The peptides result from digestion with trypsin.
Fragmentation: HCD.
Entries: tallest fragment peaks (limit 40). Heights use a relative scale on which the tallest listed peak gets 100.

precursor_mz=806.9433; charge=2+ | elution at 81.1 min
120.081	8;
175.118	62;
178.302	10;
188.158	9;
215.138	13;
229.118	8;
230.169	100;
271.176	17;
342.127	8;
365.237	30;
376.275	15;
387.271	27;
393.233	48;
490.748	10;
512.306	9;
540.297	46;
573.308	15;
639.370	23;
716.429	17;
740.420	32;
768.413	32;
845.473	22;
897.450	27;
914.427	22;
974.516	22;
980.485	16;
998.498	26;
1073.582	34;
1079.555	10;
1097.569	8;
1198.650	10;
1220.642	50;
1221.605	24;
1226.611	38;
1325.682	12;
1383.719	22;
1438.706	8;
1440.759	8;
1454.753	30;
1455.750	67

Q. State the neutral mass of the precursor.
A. 1611.872 Da, which is the difference m/z − 1.00728 multiplied by 2.

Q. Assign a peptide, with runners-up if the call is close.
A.
* [TMT6plex]-YFVEETVEVIR [0.99]

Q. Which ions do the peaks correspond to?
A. {"y1 +R": 175.118, "y3 +VI": 387.271, "y6 +TVE": 716.429, "y7 +E": 845.473, "y8 +E": 974.516, "y9 +V": 1073.582, "y10 +F": 1220.642, "b1 +[TMT6plex]-Y": 393.233, "b2 +F": 540.297, "b3 +V": 639.370, "b4 +E": 768.413, "b5 +E": 897.450, "b6 +T": 998.498, "b7 +V": 1097.569, "b8 +E": 1226.611, "b9 +V": 1325.682, "y2-NH3": 271.176, "b6-H2O": 980.485, "b7-H2O": 1079.555, "a1": 365.237, "a2": 512.306, "a4": 740.420, "int. VE": 229.118, "immonium F": 120.081, "intact tag": 230.169}